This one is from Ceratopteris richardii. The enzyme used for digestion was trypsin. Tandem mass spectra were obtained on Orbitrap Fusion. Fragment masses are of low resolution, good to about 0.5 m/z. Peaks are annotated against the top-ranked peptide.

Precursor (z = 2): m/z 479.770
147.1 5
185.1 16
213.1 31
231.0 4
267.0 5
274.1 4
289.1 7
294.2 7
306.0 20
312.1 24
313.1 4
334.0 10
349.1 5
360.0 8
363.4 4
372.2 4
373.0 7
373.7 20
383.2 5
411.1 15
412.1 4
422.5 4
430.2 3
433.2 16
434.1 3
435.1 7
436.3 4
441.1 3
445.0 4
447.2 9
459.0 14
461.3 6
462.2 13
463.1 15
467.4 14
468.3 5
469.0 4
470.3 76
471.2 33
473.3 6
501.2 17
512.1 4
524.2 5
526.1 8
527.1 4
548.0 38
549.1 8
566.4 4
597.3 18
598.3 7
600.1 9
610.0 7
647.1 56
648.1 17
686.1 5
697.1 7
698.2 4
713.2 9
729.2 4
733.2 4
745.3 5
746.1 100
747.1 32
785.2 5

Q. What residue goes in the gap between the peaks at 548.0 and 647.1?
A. Observed 99.1, residue mass 99.1, matched to valine (V).

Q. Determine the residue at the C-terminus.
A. Arginine, written R.

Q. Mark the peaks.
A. 433.2 = y5; 548.0 = y6; 647.1 = y7; 746.1 = y8; 373.7 = y8++; 213.1 = b2; 312.1 = b3; 411.1 = b4; 526.1 = b5; 697.1 = b8; 729.2 = y8-NH3; 294.2 = b3-H2O; 185.1 = a2; 383.2 = a4; 470.3 = precursor-H2O++; 412.1 = b4 isotope; 434.1 = y5 isotope; 527.1 = b5 isotope; 549.1 = y6 isotope; 648.1 = y7 isotope; 698.2 = b8 isotope; 747.1 = y8 isotope

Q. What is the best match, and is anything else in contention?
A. VLVVDGGGSR
Confidence: confident

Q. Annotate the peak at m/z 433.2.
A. The ion y5 gives the peak at m/z 433.2; it corresponds to the last 5 residues (GGGSR), charge 1+.

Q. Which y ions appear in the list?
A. y5, y6, y7 and y8.

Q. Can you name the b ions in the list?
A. b2, b3, b4, b5 and b8.